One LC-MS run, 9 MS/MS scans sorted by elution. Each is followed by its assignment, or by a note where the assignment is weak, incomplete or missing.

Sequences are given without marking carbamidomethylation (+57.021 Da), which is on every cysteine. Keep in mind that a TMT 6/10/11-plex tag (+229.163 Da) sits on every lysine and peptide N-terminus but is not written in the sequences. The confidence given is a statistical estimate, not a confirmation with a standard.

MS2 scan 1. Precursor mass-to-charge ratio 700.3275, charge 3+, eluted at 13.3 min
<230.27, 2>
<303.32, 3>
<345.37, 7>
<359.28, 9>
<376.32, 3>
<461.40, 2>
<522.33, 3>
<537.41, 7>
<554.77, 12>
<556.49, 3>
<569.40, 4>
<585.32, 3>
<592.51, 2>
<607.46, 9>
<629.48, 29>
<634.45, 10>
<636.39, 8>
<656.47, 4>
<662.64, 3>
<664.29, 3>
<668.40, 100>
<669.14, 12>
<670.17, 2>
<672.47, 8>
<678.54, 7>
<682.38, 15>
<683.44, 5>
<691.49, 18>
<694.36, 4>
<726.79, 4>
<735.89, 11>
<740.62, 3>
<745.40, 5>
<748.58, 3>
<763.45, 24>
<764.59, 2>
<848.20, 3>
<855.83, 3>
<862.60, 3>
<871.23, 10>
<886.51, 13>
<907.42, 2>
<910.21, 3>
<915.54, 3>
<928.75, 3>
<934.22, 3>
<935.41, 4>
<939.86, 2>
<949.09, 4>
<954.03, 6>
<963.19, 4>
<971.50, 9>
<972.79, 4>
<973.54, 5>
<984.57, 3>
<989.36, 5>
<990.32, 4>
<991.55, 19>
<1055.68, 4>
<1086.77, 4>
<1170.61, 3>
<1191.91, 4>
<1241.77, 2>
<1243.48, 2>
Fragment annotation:
y2 +QR	303.32
y4 +AS	461.40
y6 +PA	629.48
y10++	554.77
y12++ +VE	668.40
y16++	871.23
b1 +E	359.28
b4 +STS	634.45
b5 +E	763.45
b6 +V	862.60
b7 +E	991.55
b11++	735.89
b16++	963.19
b5-H2O	745.40
b7-H2O	973.54
b16-H2O++	954.03
b5 iso1	764.59
Candidate peptides:
* ESTSEVEAEQEPAASQR and a sodium ion in place of a proton (+21.982 Da), position not fixed by the fragments - 0.90
Protein match: Transmembrane protein 117 (Tmem117, Q8BH18)

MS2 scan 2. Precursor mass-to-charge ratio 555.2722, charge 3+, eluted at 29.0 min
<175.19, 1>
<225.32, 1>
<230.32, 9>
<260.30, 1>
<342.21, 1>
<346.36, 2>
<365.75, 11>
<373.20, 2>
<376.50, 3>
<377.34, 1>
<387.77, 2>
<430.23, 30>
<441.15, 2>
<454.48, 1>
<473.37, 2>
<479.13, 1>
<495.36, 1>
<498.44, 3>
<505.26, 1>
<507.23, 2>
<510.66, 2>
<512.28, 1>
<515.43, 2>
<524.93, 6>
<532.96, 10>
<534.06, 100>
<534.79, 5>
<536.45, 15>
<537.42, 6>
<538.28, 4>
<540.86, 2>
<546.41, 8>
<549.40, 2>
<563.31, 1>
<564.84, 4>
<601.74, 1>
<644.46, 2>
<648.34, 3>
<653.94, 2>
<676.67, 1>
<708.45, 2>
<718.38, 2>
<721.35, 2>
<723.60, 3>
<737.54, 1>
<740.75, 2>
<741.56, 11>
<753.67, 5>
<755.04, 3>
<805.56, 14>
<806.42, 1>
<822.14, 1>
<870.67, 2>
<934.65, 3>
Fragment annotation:
y1 +K	376.50
y2 +C	536.45
y4++ +GD[Cation:Na]	365.75
y5++ +E	430.23
b5	805.56
b6 +E	934.65
b8++ +GD[Cation:Na]	564.84
p-H2O+++	549.40
y2 iso1	537.42
b5 iso1	806.42
Candidate peptides:
* M[Oxidation]SVIEEGDCK with a sodium ion in place of a proton (+21.982 Da); the site is not settled - 0.90
Protein match: Glycogen phosphorylase, brain form (Pygb, Q8CI94)

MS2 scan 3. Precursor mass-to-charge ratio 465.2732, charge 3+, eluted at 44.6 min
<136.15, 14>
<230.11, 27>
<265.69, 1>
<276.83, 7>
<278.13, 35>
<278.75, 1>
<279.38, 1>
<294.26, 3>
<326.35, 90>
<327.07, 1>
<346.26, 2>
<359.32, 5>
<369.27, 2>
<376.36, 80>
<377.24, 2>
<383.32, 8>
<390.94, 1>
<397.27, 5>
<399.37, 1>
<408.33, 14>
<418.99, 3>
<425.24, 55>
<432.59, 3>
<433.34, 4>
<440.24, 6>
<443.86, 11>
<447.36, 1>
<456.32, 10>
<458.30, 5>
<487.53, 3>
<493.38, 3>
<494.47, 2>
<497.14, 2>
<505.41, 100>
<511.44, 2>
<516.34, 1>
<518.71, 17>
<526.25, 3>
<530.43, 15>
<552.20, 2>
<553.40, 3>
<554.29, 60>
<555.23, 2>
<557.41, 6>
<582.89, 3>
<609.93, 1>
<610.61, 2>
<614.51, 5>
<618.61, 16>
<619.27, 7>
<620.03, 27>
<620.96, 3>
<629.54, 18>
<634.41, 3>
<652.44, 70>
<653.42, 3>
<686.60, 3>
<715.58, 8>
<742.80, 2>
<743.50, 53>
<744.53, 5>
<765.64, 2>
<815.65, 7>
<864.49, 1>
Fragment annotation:
y1 +K	376.36
y2 +G	433.34
y3 +P	530.43
y4 +V	629.54
y8++	518.71
b2 +EV	458.30
b3 +V	557.41
b4 +G	614.51
b5++ +E[Cation:Na]	383.32
b2-H2O	440.24
y1 iso1	377.24
Candidate peptides:
* EVVGEVPGK and a sodium ion in place of a proton (+21.982 Da), position not fixed by the fragments - 0.40
* another sequence or form - 0.60

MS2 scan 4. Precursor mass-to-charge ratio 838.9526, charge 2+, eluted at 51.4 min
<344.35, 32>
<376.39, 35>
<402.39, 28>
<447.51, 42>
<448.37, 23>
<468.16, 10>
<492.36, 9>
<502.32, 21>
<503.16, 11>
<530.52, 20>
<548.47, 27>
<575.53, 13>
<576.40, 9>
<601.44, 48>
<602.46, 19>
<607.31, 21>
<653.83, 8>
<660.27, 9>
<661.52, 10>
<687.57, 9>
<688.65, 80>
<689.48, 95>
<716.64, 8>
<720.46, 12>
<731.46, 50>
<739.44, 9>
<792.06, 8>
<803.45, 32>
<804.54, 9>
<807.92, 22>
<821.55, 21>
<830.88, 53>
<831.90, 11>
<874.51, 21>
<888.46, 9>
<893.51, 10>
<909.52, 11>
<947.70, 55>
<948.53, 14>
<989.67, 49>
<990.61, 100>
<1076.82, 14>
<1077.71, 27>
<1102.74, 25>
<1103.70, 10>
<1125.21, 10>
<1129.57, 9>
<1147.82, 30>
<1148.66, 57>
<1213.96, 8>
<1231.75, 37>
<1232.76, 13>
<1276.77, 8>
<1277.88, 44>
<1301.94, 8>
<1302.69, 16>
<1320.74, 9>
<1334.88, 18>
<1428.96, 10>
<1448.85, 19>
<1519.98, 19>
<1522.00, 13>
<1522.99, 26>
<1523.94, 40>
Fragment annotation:
y1 +K	376.39
y2 +A	447.51
y3 +Q	575.53
y4 +L	688.65
y5++ +D	402.39
y8 +SGQ[Deamidated]	1076.82
y9 +A	1147.82
b1 +N	344.35
b2 +W	530.52
b3 +A	601.44
b6 +SGQ[Deamidated]	874.51
b8 +DL	1102.74
b10 +QA	1301.94
y7 or b7	989.67
b3 iso1	602.46
b8 iso1	1103.70
Candidate peptides:
* NWASGQ[Deamidated]DLQAK - 0.70
* another sequence or form - 0.30

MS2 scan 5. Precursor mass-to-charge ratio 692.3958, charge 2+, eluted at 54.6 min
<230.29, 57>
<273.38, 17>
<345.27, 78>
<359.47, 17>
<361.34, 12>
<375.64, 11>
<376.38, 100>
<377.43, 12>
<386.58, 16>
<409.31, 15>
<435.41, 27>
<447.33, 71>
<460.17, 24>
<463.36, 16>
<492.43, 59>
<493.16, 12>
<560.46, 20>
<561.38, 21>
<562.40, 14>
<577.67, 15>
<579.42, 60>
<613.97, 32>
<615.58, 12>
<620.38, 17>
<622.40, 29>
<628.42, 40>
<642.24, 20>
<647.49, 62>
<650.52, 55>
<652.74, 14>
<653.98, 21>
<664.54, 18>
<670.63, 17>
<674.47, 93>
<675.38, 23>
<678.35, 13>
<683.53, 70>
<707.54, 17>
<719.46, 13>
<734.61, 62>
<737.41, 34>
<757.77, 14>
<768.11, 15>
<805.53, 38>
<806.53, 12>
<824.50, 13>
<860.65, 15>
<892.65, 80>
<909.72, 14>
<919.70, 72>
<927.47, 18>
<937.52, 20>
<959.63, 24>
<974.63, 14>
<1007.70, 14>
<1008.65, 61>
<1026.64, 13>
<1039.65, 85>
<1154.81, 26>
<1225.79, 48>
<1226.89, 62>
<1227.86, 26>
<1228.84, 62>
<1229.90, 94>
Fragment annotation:
y1 +K	376.38
y2 +A	447.33
y3 +I	560.46
y4 +S	647.49
y5 +S	734.61
y6 +A	805.53
y7 +S	892.65
y8 +F	1039.65
b1 +N[Deamidated]	345.27
b2 +F	492.43
b3 +S	579.42
b4 +A	650.52
b5 +S	737.41
b6 +S	824.50
b7 +I	937.52
b8 +A	1008.65
b3-H2O	561.38
b5-H2O	719.46
p-H2O++	683.53
y1 iso1	377.43
Candidate peptides:
* N[Deamidated]FSASSIAK - 0.99
Chemical formula: C56[13C]8H104N12[15N]2O19; Monoisotopic mass: 1382.7811 Da; Protein match: Triadin (Trdn, E9Q9K5); Stretches of unproven order: none

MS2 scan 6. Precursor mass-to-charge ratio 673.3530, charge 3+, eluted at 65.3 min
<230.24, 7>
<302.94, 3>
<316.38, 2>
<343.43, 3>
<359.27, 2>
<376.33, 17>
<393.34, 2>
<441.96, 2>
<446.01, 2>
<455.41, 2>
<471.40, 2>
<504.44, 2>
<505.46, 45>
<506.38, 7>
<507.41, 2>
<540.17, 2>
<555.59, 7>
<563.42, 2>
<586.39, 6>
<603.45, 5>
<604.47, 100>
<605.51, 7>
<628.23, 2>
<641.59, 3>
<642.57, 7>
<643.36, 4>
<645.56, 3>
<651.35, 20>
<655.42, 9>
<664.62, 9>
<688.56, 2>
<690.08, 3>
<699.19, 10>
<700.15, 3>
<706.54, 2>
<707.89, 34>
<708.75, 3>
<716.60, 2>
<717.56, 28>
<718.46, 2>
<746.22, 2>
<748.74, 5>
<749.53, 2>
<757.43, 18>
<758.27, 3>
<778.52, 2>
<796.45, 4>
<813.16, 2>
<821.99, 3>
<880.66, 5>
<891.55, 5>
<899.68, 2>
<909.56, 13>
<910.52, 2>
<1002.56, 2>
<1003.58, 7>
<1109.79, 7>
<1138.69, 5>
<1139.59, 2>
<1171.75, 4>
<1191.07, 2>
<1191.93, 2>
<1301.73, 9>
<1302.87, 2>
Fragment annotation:
y1 +K	376.33
y2 +E	505.46
y3 +V	604.47
y3++	302.94
y4 +I	717.56
y5 +Y	880.66
y7 +NN[Deamidated]	1109.79
y7++	555.59
y9++ +SI	655.42
b1 +Y	393.34
b6	796.45
b7 +I	909.56
b9 +NN[Deamidated]	1138.69
b10 +Y	1301.73
b10++	651.35
b11++ +I	707.89
b12++ +V	757.43
b13++ +E	821.99
y10-H2O++	690.08
b7-H2O	891.55
b10-H2O++	642.57
b13-H2O++	813.16
y10++ or b11-H2O++	699.19
y2 iso1	506.38
y3 iso1	605.51
b7 iso1	910.52
b9 iso1	1139.59
b10 iso1	1302.87
Candidate peptides:
* YDGGSSINN[Deamidated]YIVEK - 0.55
* YDGGSSIN[Deamidated]NYIVEK - 0.40
Too few site-determining ions to place the modification firmly.
Protein match: Titin (Ttn, A2ASS6)

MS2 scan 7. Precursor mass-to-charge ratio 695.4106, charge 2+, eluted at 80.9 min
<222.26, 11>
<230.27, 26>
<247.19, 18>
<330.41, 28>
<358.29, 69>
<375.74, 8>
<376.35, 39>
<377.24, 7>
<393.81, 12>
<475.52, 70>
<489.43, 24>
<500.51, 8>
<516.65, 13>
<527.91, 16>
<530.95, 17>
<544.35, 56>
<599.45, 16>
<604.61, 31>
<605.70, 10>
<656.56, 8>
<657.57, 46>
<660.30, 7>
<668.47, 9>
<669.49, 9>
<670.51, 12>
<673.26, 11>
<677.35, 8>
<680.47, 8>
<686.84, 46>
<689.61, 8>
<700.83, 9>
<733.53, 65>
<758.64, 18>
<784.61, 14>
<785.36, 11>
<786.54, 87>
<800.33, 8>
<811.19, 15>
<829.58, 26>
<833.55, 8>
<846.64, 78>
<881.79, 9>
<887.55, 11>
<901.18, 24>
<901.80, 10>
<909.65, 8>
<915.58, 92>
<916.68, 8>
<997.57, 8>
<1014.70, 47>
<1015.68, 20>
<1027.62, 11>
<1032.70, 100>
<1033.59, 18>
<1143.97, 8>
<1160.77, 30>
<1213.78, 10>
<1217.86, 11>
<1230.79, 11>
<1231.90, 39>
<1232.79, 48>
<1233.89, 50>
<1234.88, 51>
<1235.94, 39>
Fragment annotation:
y1 +K	376.35
y2 +V	475.52
y3 +E	604.61
y4 +Q[Deamidated]	733.53
y5 +L	846.64
y6 +W	1032.70
b1 +Q	358.29
b2 +W	544.35
b3 +L	657.57
b4 +Q[Deamidated]	786.54
b5 +E	915.58
b6 +V	1014.70
y5-NH3	829.58
b6-NH3	997.57
a1	330.41
a5	887.55
p-H2O++	686.84
y1 iso1	377.24
y3 iso1	605.70
b5 iso1	916.68
y6 iso1	1033.59
Candidate peptides:
* QWLQ[Deamidated]EVK - 0.99
Chemical formula: C59[13C]8H106N12[15N]2O17; Monoisotopic mass: 1388.8069 Da; Protein match: Aspartate aminotransferase, mitochondrial (Got2, P05202); Stretches of unproven order: none

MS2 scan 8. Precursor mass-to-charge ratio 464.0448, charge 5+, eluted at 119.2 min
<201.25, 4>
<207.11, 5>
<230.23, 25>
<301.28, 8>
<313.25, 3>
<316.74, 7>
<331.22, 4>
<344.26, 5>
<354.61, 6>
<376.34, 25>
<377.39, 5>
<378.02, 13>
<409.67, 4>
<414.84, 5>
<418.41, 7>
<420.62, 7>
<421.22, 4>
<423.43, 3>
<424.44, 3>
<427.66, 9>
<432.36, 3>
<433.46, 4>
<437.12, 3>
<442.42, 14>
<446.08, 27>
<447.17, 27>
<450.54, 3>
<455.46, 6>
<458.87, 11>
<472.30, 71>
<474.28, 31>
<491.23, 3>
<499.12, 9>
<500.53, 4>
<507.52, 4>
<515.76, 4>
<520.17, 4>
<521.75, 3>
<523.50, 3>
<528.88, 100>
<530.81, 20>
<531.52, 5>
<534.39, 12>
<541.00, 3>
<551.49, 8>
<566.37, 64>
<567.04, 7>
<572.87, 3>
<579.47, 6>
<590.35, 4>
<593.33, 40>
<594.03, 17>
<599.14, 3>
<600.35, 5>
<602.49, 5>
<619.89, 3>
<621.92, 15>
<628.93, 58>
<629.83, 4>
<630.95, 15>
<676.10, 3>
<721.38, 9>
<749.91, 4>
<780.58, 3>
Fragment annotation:
y1 +K	376.34
y5	780.58
y6++ +E[Cation:Ca]	474.28
y7++ +I	530.81
y8++ +A	566.37
y9++ +E	630.95
b1 +T	331.22
b3 +IR	600.35
b6++ +PMD	472.30
b7++ +I	528.88
b8++ +E	593.33
b9++ +A	628.93
y9-H2O++	621.92
y1 iso1	377.39
Candidate peptides:
* TIRPMDIEAIEASVM[Oxidation]K with a calcium ion in place of two protons (+37.947 Da); the site is not settled - 0.90
Protein match: Pyruvate dehydrogenase E1 component subunit beta, mitochondrial (Pdhb, Q9D051)

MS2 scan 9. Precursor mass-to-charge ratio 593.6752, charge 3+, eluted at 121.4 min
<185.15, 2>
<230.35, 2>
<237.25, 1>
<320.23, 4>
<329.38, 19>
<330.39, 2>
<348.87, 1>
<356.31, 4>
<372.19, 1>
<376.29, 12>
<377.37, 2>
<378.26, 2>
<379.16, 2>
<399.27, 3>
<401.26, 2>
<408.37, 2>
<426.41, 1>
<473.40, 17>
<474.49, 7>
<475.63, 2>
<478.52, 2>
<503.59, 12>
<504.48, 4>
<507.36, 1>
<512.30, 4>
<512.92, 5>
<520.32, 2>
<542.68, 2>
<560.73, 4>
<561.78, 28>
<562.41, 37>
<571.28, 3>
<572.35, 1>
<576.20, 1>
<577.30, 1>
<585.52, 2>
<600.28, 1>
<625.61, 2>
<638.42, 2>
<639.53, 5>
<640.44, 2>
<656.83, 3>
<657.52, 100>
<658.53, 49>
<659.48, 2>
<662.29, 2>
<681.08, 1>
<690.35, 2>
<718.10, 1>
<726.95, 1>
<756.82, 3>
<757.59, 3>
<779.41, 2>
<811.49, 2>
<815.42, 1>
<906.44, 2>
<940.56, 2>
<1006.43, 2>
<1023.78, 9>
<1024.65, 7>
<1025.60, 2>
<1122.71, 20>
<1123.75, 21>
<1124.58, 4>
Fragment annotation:
y1 +K	376.29
y2 +P	473.40
y4 +PS	657.52
y4++	329.38
b8	1122.71
y4-H2O	639.53
b8++ or y8++	561.78
y1 iso1	377.37
y2 iso1	474.49
y4-H2O iso1	640.44
Candidate peptides:
* ILN[Deamidated]SFSVMPSPK - 0.80
* another sequence or form - 0.20

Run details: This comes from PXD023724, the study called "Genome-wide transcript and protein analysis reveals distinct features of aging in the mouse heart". The analysed material came from Mus musculus. Whole hearts lysed in SDS buffer, reduced/alkylated, methanol/chloroform precipitated, Lys-C/trypsin digested, TMT 10-plex labelled, basic reversed-phase fractionated into 24 fractions, LC-MS/MS on Orbitrap Fusion. Recorded for this sample: strain: Diversity Outbred; material: heart; mixed in run: 10 mice of ages 6, 12 and 18 months, both sexes. The proteins had been digested by trypsin. Spectra were recorded on Orbitrap Fusion using CID fragmentation. MS2 resolution: low (0.5 m/z tolerance).